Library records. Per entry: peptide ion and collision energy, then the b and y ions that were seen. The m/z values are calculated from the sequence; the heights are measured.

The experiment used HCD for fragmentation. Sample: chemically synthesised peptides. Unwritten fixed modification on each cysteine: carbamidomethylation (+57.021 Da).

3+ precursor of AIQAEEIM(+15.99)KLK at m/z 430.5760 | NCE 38
147.113 <1.000> = y_1
185.128 <0.208> = b_2
260.197 <0.580> = y_2
388.292 <0.441> = y_3
389.231 <0.184> = y_6(2+)
535.327 <0.408> = y_4
648.411 <0.176> = y_5
777.454 <0.177> = y_6
977.534 <0.134> = y_8

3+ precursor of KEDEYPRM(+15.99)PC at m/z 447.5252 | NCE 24
179.048 <0.541> = y_1
251.611 <0.013> = b_4(2+)
258.145 <0.114> = b_2
276.101 <0.354> = y_2
333.142 <0.015> = b_5(2+)
338.649 <0.584> = y_5(2+)
373.172 <0.060> = b_3
420.181 <0.039> = y_6(2+)
423.137 <0.043> = y_3
459.719 <0.173> = b_7(2+)
502.214 <1.000> = b_4
533.237 <0.888> = b_8(2+)
579.238 <0.185> = y_4
581.763 <0.130> = b_9(2+)
665.278 <0.306> = b_5
676.291 <0.748> = y_5

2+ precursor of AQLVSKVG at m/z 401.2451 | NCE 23
175.108 <0.033> = y_2
200.103 <1.000> = b_2
245.155 <0.016> = y_5(2+)
301.697 <0.017> = y_6(2+)
303.203 <0.086> = y_3
313.187 <0.201> = b_3
314.195 <0.037> = b_6(2+)
363.729 <0.004> = b_7(2+)
365.727 <0.031> = y_7(2+)
390.235 <0.305> = y_4
412.255 <0.034> = b_4
489.303 <0.356> = y_5
499.287 <0.015> = b_5
602.387 <0.687> = y_6
627.382 <0.014> = b_6
726.451 <0.004> = b_7
730.446 <0.004> = y_7

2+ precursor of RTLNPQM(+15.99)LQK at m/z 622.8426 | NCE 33
147.113 <0.264> = y_1
275.171 <0.163> = y_2
291.672 <0.098> = b_5(2+)
355.701 <0.285> = b_6(2+)
371.240 <0.111> = b_3
388.255 <0.147> = y_3
429.219 <0.469> = b_7(2+)
485.283 <1.000> = b_4
485.761 <0.039> = b_8(2+)
535.291 <0.052> = y_4
582.336 <0.503> = b_5
710.394 <0.540> = b_6
760.402 <0.102> = y_6
857.430 <0.303> = b_7
874.445 <0.014> = y_7
970.514 <0.185> = b_8
1088.577 <0.014> = y_9
1098.572 <0.098> = b_9

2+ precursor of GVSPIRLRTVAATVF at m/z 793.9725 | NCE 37
157.097 <0.827> = b_2
166.086 <0.826> = y_1
244.129 <0.579> = b_3
265.155 <0.607> = y_2
440.280 <0.401> = b_8(2+)
489.293 <0.284> = y_9(2+)
490.804 <0.188> = b_9(2+)
567.343 <0.320> = y_10(2+)
575.856 <0.282> = b_11(2+)
611.375 <0.308> = b_12(2+)
661.899 <1.000> = b_13(2+)
672.411 <0.385> = y_12(2+)
711.433 <0.587> = b_14(2+)
715.928 <0.173> = y_13(2+)
977.578 <0.554> = y_9
1133.679 <0.548> = y_10